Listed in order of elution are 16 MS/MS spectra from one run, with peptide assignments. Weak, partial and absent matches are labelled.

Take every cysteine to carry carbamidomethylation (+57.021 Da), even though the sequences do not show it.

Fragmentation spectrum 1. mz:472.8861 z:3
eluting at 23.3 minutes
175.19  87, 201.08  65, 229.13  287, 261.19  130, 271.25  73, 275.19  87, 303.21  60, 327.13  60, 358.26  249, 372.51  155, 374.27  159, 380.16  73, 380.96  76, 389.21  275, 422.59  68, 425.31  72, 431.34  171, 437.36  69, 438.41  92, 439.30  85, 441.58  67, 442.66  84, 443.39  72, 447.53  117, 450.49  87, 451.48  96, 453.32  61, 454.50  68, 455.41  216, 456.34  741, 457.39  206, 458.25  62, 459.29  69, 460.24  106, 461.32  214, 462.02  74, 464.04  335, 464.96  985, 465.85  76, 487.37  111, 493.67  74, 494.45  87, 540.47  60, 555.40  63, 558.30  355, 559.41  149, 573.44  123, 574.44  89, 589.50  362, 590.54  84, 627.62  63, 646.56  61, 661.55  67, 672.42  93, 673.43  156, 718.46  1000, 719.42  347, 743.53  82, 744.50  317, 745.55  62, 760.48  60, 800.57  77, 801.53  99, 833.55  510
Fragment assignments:
175.19 → y1
261.19 → b2
303.21 → y2
380.96 → y7++
431.34 → y3
559.41 → y4
627.62 → y11++
673.43 → y6
744.50 → b6
745.55 → b6 13C
760.48 → y7
801.53 → b7
Proposed peptide: YPHQMSGGQQQR
Certainty: 90%
Order taken from the database: H3-M5

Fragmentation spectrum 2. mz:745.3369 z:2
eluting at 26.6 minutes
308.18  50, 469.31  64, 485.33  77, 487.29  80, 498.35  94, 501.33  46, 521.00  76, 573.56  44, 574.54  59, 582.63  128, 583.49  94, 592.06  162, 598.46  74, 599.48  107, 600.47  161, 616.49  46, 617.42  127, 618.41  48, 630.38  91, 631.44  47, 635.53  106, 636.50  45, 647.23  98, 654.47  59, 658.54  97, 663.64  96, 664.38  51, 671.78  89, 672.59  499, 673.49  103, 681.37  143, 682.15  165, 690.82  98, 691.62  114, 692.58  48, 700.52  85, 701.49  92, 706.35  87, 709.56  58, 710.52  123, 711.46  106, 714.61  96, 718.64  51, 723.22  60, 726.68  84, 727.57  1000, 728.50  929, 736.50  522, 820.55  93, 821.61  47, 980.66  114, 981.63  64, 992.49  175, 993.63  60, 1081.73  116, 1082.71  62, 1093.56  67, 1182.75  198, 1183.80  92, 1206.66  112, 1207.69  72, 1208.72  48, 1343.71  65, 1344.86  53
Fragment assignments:
308.18 → b2
498.35 → y4
592.06 → y10++
617.42 → y5-H2O
635.53 → y5
636.50 → y5 13C
736.50 → p-H2O++
820.55 → y7
821.61 → y7 13C
980.66 → y8
981.63 → y8 13C
992.49 → b8
993.63 → b8 13C
1081.73 → y9
1082.71 → y9 13C
1093.56 → b9
1182.75 → y10
1183.80 → y10 13C
1206.66 → b10
1207.69 → b10 13C
1343.71 → b11
1344.86 → b11 13C
Proposed peptide: FCTTCNAHTLHK
Certainty: 99%
Order taken from the database: F1-C2, N6-A7

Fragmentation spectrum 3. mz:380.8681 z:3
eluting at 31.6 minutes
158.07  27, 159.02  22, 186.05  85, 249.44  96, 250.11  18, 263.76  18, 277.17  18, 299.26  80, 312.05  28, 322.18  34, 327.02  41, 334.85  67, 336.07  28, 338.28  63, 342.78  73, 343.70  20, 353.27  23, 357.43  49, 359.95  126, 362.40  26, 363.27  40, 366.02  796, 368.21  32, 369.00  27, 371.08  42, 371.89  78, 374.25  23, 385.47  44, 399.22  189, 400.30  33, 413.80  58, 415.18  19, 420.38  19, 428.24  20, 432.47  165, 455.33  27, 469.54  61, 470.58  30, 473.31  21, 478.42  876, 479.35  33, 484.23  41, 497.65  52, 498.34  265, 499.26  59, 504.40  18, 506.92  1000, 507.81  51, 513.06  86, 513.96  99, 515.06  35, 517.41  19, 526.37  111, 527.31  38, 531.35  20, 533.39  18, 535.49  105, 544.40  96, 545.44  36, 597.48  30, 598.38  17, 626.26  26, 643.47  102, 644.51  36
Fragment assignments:
186.05 → b2
299.26 → y5++
399.22 → y3
400.30 → y3 13C
473.31 → b4
478.42 → y8++
498.34 → y4
499.26 → y4 13C
526.37 → y9-H2O++ or b5-H2O
535.49 → y9++
544.40 → b5
545.44 → b5 13C
597.48 → y5
643.47 → b6
644.51 → b6 13C
Proposed peptide: ANWTAVVSHR
Certainty: 99%
Order taken from the database: W3-T4, S8-R10

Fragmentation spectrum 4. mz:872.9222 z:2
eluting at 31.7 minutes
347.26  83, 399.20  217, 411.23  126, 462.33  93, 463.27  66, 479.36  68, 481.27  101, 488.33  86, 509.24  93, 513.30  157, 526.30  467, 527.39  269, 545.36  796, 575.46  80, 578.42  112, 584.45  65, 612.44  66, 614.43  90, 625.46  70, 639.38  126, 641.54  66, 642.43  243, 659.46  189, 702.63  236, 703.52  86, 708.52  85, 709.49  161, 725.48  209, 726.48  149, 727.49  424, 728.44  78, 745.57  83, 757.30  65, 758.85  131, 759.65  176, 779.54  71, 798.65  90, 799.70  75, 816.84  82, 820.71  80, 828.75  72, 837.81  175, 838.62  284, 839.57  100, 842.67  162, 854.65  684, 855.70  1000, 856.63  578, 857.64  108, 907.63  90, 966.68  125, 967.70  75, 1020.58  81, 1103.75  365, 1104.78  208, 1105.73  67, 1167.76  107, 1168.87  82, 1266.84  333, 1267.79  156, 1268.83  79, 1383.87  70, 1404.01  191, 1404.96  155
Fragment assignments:
462.33 → b4-NH3
479.36 → b4
578.42 → y6
584.45 → b9++
614.43 → a5
625.46 → b5-NH3
642.43 → b5
702.63 → y12++
708.52 → y7-NH3
725.48 → y7
779.54 → b6
838.62 → y8
839.57 → y8 13C
907.63 → b7
966.68 → y9
967.70 → y9 13C
1020.58 → b8
1103.75 → y10
1104.78 → y10 13C
1167.76 → b9
1168.87 → b9 13C
1266.84 → y11
1267.79 → y11 13C
1383.87 → b11
Proposed peptide: NNIHYHQLFSEGGTK
Certainty: 99%
Order taken from the database: N1-I3, S10-E11, G12-K15

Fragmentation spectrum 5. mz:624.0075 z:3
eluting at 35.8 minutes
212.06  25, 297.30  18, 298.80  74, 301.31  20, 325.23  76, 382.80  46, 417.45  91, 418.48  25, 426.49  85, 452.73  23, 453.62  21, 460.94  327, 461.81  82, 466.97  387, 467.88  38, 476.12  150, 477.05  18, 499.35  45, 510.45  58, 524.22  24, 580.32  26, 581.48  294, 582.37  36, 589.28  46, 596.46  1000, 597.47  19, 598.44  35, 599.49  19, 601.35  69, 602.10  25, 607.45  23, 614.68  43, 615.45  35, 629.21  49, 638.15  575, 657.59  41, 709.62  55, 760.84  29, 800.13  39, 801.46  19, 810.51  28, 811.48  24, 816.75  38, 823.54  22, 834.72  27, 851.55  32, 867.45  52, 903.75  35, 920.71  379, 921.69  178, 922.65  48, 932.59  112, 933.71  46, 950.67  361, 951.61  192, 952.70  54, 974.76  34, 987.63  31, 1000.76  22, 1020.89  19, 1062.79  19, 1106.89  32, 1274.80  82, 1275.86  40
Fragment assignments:
298.80 → y6++
301.31 → b5++
382.80 → b6++
417.45 → b7-H2O++
426.49 → b7++
460.94 → y9++
466.97 → b8-H2O++
476.12 → b8++
499.35 → y5
510.45 → y10++
581.48 → b10++
596.46 → y6
597.47 → y6 13C
601.35 → b5
638.15 → b11++
709.62 → y7
800.13 → b15++
851.55 → b7
920.71 → y9
921.69 → y9 13C
932.59 → b8-H2O
933.71 → b8-H2O 13C
950.67 → b8
951.61 → b8 13C
1106.89 → y11
1274.80 → b11
1275.86 → b11 13C
Proposed peptide: HNVIHYSVPNIPGAVPR
Certainty: 99%
Order taken from the database: H1-H5, P9-N10, G13-V15, P16-R17

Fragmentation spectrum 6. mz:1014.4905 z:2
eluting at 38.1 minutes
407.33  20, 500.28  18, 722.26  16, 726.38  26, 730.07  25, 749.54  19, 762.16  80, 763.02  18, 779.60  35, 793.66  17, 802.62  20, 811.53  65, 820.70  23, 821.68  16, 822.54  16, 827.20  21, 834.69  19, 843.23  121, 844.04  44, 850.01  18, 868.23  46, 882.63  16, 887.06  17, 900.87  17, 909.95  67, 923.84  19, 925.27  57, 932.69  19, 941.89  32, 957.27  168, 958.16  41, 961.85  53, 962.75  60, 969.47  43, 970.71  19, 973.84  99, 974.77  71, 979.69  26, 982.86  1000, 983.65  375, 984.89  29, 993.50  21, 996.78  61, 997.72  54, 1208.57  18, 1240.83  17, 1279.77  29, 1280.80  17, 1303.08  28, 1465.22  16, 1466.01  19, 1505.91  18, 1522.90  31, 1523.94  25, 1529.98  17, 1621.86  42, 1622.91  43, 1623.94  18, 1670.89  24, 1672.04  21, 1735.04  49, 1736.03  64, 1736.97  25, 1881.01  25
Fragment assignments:
407.33 → y3
726.38 → b6
762.16 → b13++
820.70 → y7
843.23 → y14++
868.23 → b15++
957.27 → y16++
1279.77 → b11
1280.80 → b11 13C
1522.90 → b13
1523.94 → b13 13C
1621.86 → b14
1622.91 → b14 13C
1735.04 → b15
1736.03 → b15 13C
Proposed peptide: DLDRPEFM(+15.99)STANEVLFK
Certainty: 99%
Order taken from the database: L2-D3, R4-E6, F7-T10, N12-E13, F16-K17

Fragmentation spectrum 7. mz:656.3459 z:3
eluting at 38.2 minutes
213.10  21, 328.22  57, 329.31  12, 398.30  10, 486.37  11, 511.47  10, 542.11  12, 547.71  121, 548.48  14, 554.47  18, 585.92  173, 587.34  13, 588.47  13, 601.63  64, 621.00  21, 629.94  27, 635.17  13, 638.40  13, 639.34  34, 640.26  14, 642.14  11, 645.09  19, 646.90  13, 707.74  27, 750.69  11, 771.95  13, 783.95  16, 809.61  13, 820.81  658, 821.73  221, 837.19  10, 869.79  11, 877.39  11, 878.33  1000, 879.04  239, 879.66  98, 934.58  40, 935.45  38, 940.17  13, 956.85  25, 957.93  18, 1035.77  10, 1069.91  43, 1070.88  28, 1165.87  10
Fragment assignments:
213.10 → b2
328.22 → b3
547.71 → y14+++
585.92 → y15+++
601.63 → y10++
639.34 → a6
707.74 → y12++
820.81 → y14++
878.33 → y15++
Proposed peptide: VLDPEIVGQEHYDIALR
Certainty: 99%
Order taken from the database: V1-L2, P4-E5, I6-V7, G8-R17

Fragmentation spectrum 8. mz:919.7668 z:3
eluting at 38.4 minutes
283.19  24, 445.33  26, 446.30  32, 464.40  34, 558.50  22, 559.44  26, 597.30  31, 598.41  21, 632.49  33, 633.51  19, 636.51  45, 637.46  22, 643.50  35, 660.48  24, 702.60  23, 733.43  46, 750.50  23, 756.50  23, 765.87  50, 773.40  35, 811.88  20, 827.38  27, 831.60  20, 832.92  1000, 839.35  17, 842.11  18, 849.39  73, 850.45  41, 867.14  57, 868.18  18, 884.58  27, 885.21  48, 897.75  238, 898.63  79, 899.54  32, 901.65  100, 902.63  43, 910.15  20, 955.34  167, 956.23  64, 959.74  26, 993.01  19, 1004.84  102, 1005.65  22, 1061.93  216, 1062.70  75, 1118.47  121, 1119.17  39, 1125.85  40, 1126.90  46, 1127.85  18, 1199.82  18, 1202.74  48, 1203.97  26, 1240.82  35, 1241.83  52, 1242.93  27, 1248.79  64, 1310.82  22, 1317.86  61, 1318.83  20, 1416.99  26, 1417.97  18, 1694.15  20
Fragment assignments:
636.51 → b5
637.46 → b5 13C
733.43 → b6-NH3
750.50 → b6
849.39 → b7
850.45 → b7 13C
897.75 → y16++
955.34 → y17++
1004.84 → y18++
1061.93 → y19++
1118.47 → b10 or y20++
Proposed peptide: FDPYLNVDPGTM(+15.99)SPYQHGEVFVTK
Certainty: 55%
Close rivals: FDPYLNVDP(+15.99)GTMSPYQHGEVFVTK (35%)
Localization is not certain.

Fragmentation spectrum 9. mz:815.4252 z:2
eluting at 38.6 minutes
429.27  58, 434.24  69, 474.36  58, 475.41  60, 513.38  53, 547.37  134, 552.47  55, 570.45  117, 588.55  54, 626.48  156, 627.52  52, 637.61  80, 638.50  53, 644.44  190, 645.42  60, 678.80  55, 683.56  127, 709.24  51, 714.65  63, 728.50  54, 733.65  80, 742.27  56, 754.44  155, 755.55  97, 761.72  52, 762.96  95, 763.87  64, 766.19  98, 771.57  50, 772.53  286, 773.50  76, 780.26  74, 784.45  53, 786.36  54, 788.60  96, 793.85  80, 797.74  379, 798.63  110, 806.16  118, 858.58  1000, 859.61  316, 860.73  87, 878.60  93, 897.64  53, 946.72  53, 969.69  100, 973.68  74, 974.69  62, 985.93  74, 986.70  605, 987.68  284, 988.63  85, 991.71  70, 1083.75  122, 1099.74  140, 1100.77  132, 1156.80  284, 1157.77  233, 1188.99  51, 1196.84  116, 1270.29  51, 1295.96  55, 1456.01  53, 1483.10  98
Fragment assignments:
434.24 → y3
474.36 → b5
513.38 → b6-H2O
547.37 → y4
626.48 → b7-H2O
627.52 → b7-H2O 13C
644.44 → b7
645.42 → b7 13C
714.65 → y13++
754.44 → b8-H2O
761.72 → y6
772.53 → b8
773.50 → b8 13C
780.26 → y14++
858.58 → y7
859.61 → y7 13C
969.69 → y8-NH3
986.70 → y8
987.68 → y8 13C
1083.75 → b11
1099.74 → y9
1156.80 → y10
1157.77 → y10 13C
1196.84 → b12
1295.96 → b13
1456.01 → b14
Proposed peptide: AMASLGIQPDVIVCR
Certainty: 99%
Order taken from the database: A3-L5, D10-V11

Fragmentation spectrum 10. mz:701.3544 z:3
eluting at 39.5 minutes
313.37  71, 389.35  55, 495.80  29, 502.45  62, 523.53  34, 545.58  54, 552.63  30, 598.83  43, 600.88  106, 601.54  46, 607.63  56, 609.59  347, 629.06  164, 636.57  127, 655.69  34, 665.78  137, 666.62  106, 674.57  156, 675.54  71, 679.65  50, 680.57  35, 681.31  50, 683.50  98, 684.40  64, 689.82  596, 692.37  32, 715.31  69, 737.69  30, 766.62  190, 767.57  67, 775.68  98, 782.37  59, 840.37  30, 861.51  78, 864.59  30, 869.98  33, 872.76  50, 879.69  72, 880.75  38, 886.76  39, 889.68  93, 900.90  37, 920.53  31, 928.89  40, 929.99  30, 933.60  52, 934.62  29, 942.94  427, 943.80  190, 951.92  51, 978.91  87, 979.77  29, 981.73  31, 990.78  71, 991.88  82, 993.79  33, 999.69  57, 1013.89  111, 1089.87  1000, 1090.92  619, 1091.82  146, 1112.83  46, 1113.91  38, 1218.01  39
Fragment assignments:
552.63 → y10++
607.63 → b11++
674.57 → y6
675.54 → y6 13C
775.68 → y7
886.76 → b8
889.68 → y8
942.94 → y17-H2O++
951.92 → y17++
978.91 → b18++
990.78 → y9
999.69 → b9
1112.83 → b10
1113.91 → b10 13C
Proposed peptide: VTYGTGCFILTNTGEEIVK
Certainty: 90%
Order taken from the database: V1-T2, Y3-F8, G14-V18

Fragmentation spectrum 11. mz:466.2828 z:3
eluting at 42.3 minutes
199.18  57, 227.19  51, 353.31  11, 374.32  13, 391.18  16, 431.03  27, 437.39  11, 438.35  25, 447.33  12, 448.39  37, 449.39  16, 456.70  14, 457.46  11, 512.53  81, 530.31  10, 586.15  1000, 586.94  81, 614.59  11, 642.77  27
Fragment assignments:
199.18 → a2
227.19 → b2
431.03 → y7++
512.53 → y8++
586.15 → y9++
642.77 → y10++
Proposed peptide: LIFYSLPFIKR
Certainty: 90%
Order taken from the database: S5-R11

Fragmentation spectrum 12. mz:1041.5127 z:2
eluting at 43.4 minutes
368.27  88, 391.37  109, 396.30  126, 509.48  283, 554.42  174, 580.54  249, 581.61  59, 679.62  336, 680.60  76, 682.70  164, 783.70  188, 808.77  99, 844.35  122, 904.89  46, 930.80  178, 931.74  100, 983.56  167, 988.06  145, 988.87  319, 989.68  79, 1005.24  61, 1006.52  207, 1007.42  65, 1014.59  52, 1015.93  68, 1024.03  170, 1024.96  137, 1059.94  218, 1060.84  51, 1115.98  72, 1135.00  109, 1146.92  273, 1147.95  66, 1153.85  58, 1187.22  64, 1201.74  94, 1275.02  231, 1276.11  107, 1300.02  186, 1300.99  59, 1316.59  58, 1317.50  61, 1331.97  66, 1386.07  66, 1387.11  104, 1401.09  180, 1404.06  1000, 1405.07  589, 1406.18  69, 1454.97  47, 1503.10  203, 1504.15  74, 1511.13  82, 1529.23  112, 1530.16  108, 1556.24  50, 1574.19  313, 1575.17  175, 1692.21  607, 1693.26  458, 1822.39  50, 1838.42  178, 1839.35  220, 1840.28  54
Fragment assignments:
391.37 → y3
396.30 → b4
509.48 → b5
554.42 → y4
580.54 → b6
581.61 → b6 13C
679.62 → b7
680.60 → b7 13C
682.70 → y5
783.70 → y6
808.77 → b8
844.35 → y14++
930.80 → y7
931.74 → y7 13C
1059.94 → y8
1060.84 → y8 13C
1135.00 → b11-H2O
1146.92 → y9
1147.95 → y9 13C
1275.02 → y10
1276.11 → y10 13C
1300.02 → b12
1300.99 → b12 13C
1386.07 → y11-H2O
1387.11 → y11-NH3
1401.09 → b13
1404.06 → y11
1405.07 → y11 13C
1503.10 → y12
1504.15 → y12 13C
1511.13 → b14-H2O
1556.24 → y13-H2O
1574.19 → y13
1575.17 → y13 13C
1692.21 → b15
1693.26 → b15 13C
1839.35 → b16
1840.28 → b16 13C
Proposed peptide: (-17.03)-QGNIIAVEQSEFTQYFPK
Certainty: 99%
Order taken from the database: Q1-I4, P17-K18

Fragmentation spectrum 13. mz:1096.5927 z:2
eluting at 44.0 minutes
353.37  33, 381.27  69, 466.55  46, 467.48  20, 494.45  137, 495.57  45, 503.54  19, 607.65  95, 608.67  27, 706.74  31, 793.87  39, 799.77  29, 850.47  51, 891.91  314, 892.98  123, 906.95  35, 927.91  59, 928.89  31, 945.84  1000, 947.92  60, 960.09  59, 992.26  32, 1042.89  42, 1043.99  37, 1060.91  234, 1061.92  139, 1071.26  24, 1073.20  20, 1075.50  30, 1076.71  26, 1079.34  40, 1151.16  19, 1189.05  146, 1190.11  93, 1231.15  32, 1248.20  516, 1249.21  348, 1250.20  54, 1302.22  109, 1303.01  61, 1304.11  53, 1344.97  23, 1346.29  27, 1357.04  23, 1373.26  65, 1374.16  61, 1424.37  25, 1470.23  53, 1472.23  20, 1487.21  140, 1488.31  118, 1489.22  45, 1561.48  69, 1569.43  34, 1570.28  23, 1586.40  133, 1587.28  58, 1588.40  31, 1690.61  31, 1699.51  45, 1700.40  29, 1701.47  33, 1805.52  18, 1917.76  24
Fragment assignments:
466.55 → a5
494.45 → b5
495.57 → b5 13C
503.54 → y4
607.65 → b6
608.67 → b6 13C
706.74 → b7
793.87 → y14++
891.91 → b9
892.98 → b9 13C
906.95 → y16++
927.91 → y8-H2O
945.84 → y8
1042.89 → y9-H2O
1060.91 → y9
1061.92 → y9 13C
1189.05 → y10
1190.11 → y10 13C
1231.15 → b12-NH3
1248.20 → b12
1249.21 → b12 13C
1344.97 → b13
1487.21 → y13
1488.31 → y13 13C
Proposed peptide: (-17.03)-QVGLIIVNALKDPSEENLEK
Certainty: 99%
Order taken from the database: Q1-L4, N8-A9, S14-E16, N17-K20

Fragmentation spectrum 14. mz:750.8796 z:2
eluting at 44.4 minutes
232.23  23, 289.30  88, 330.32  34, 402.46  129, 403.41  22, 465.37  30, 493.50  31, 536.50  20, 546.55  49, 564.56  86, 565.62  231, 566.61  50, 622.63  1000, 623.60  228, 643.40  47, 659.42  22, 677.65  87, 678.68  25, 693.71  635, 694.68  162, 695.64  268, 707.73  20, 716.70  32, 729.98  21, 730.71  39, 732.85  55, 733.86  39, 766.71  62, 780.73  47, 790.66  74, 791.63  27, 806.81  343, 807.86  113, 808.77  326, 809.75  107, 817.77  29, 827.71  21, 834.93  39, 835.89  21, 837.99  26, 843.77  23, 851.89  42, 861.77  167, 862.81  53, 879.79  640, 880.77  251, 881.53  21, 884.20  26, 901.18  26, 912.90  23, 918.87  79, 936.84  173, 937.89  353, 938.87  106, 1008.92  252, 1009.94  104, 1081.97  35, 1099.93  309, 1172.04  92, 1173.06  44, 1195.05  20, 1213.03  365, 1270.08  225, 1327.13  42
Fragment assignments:
402.46 → y4
403.41 → y4 13C
493.50 → b4
546.55 → b5-H2O
564.56 → b5
565.62 → y5
566.61 → y5 13C
622.63 → y6
623.60 → y6 13C
677.65 → b6-H2O
693.71 → y7
694.68 → y7 13C
695.64 → b6
780.73 → a7
790.66 → b7-H2O
791.63 → b7-H2O 13C
806.81 → y8
807.86 → y8 13C
808.77 → b7
809.75 → b7 13C
861.77 → b8-H2O
862.81 → b8-H2O 13C
879.79 → b8
880.77 → b8 13C
918.87 → b9-H2O
936.84 → b9
937.89 → y9
938.87 → y9 13C
1008.92 → y10
1009.94 → y10 13C
1081.97 → b10-H2O
1099.93 → b10
1172.04 → y11
1173.06 → y11 13C
1195.05 → b11-H2O
1213.03 → b11
1270.08 → b12
1327.13 → b13
Proposed peptide: TDLYAMIAGYLGGR
Certainty: 99%
Order taken from the database: T1-L3

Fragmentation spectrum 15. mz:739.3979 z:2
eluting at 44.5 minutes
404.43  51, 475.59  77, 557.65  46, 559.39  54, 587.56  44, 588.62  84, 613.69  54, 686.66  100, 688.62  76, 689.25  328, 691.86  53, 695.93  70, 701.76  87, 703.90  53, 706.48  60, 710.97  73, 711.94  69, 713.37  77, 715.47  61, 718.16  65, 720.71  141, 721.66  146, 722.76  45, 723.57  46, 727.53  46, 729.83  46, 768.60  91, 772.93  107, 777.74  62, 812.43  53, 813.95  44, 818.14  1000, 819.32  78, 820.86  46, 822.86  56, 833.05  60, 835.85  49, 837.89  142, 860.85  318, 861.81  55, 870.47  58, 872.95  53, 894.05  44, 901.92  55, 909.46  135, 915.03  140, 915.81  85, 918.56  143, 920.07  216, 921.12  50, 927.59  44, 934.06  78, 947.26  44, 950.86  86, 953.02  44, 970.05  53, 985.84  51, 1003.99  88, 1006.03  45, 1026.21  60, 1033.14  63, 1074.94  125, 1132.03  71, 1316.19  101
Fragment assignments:
404.43 → y4
475.59 → y5
559.39 → b6
588.62 → y6
688.62 → b7-H2O
701.76 → y7
706.48 → b7
772.93 → y8
777.74 → b8
901.92 → y9-H2O
985.84 → b10-H2O
1003.99 → b10
1074.94 → b11
1132.03 → b12
Proposed peptide: GGDDTLFALIAGTVK
Certainty: 90%
Order taken from the database: G1-L6, T13-K15

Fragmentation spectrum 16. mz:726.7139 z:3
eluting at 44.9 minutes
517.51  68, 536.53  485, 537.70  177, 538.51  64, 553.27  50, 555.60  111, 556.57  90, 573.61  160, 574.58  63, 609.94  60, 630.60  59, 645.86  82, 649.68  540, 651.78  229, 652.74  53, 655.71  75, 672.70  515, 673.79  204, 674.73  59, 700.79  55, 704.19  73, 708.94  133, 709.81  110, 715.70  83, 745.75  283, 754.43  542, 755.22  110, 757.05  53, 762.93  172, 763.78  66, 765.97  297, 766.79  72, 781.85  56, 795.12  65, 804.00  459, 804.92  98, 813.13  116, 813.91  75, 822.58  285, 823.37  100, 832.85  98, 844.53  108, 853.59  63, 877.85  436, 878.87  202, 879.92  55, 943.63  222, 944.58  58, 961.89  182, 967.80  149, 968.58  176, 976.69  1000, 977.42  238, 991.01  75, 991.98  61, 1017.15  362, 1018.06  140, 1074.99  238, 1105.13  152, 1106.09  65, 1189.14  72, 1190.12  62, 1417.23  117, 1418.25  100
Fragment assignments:
536.53 → y4
537.70 → y4 13C
553.27 → y9++
555.60 → b5-H2O
573.61 → b5
574.58 → b5 13C
649.68 → y5
651.78 → b11++
655.71 → b6-NH3
672.70 → b6
673.79 → b6 13C
762.93 → y6
763.78 → y6 13C
832.85 → b7
877.85 → y7
878.87 → y7 13C
961.89 → b8
991.01 → y8
1074.99 → b9
Proposed peptide: LNPTFVCEINLDILNQFK
Certainty: 99%
Order taken from the database: L1-F5, N15-K18

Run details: The study covers Mycoplasmoides genitalium G37 and Mycoplasma mycoides subsp. capri str. GM12. Sample details: strain: JCVI-Syn3A; material: membrane-enriched cell fraction; genotype: synthetic minimal genome; medium: SP4 medium with 3 mg/mL maltose; time: stationary phase; extract: trypsin/Lys-C digest, C18 cleanup. The protease here was trypsin. Spectrometer: LTQ Orbitrap Velos Pro. Low-resolution MS/MS; allow 0.5 m/z on fragment masses.